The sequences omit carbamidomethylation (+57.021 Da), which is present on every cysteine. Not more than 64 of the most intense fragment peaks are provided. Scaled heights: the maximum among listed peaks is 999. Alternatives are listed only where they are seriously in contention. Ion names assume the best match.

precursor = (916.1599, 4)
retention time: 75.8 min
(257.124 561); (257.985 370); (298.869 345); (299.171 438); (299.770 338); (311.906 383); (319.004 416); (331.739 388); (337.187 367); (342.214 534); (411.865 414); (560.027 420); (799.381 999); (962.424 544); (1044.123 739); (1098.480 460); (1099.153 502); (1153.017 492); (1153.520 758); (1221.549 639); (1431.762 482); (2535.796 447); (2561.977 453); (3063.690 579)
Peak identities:
- 337.187: y6^2
- 799.381: y15^2
- 1153.017: y21^2
- 1221.549: y22^2 +H
- 299.171: b4
- 1153.520: y21^2 13C
Proposed peptide: GGIAAYNMGDGNVHSYENVDGSTTGRDYSNDVVAR (prob. 60%) or something else (prob. 40%)
Precursor neutral mass: 3660.610 Da

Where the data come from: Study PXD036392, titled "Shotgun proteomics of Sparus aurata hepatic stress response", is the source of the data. Source organism: Sparus aurata. Sample details: material: liver; trial: overcrowding; time: 54 days. The proteins had been digested by trypsin. Instrument = Q Exactive.